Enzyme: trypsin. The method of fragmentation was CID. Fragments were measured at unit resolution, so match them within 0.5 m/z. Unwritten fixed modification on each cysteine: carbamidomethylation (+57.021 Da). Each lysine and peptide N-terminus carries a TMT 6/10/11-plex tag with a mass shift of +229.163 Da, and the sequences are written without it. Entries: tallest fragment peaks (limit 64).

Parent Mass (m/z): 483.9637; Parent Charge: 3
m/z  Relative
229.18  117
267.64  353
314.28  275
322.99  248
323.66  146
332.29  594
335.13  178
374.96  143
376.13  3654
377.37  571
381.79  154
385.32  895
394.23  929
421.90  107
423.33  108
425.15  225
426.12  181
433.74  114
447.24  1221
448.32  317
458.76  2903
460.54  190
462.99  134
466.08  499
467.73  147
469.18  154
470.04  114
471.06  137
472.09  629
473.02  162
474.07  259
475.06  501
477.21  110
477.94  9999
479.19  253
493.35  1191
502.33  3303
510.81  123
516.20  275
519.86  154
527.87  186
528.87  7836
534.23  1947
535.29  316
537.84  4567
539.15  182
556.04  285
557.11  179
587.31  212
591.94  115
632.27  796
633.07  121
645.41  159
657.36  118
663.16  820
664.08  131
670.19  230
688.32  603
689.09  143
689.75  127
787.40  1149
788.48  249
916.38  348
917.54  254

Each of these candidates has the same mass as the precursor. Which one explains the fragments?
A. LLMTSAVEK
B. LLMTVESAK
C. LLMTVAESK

(B)

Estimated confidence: 99%
Fragment annotation: 267.64: y3^2+, 332.29: y4^2+, 376.13: y1, 385.32: b5-H2O^2+, 394.23: b5^2+, 447.24: y2, 448.32: y2 M+1, 458.76: b6^2+, 477.94: prec-H2O^3+, 493.35: b7-H2O^2+, 502.33: b7^2+, 516.20: y3-H2O, 528.87: b8-H2O^2+, 534.23: y3, 535.29: y3 M+1, 537.84: b8^2+, 587.31: b3, 663.16: y4, 664.08: y4 M+1, 688.32: b4, 787.40: b5, 788.48: b5 M+1, 916.38: b6, 917.54: b6 M+1